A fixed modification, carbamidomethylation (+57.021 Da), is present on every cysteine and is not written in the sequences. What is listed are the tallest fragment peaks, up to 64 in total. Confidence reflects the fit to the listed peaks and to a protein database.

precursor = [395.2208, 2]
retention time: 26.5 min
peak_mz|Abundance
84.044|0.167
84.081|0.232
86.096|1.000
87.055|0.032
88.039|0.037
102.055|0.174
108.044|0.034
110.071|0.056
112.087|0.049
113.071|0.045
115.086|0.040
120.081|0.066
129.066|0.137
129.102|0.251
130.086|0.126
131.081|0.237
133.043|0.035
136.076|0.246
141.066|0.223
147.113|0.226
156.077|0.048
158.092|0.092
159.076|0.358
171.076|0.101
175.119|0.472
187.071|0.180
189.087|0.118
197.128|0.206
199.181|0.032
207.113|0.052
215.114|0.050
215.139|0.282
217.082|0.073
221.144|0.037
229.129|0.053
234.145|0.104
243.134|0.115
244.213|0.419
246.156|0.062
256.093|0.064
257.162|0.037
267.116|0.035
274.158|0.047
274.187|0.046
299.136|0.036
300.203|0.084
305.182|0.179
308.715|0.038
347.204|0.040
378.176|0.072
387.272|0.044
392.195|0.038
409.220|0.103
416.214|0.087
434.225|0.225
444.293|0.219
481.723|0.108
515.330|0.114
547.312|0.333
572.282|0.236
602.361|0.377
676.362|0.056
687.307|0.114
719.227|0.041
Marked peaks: 147.113 [y1+ +K], 234.145 [y2+ +S], 305.182 [y3+ +A], 434.225 [y4+ +E], 547.312 [y5+ +I], 274.158 [y5++], 243.134 [b2+ +EI], 129.102 [y1-H2O+], 130.086 [y1-NH3+], 416.214 [y4-H2O+], 102.055 [a1+], 215.139 [a2+], 84.044 [Imm-E-H2O], 84.081 [Imm-K-NH3], 86.096 [Imm-L/I]
Proposed sequence: EIIEASK
Confidence: 0.98
Alternative assignments: none
Precursor mass error: -1.2 ppm
Backbone bonds with an ion: 5 of 6
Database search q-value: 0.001
From protein: Uncharacterized protein (EHI_120860, C4M7Q2)
Residues: 41-47
Neutral mass: 788.427 Da
Stretches of unproven order: E1-I2

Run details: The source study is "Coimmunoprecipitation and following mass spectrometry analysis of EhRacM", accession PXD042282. The sample is from Entamoeba histolytica HM-1:IMSS. Sample conditions: strain: HM-1:IMSS; material: trophozoites; genotype: empty vector (pEhEx-HA mock); treatment: DSP crosslinking; medium: BIS medium; extract: anti-HA co-immunoprecipitation eluate. The sample was digested using trypsin. Instrument | Orbitrap Fusion Lumos.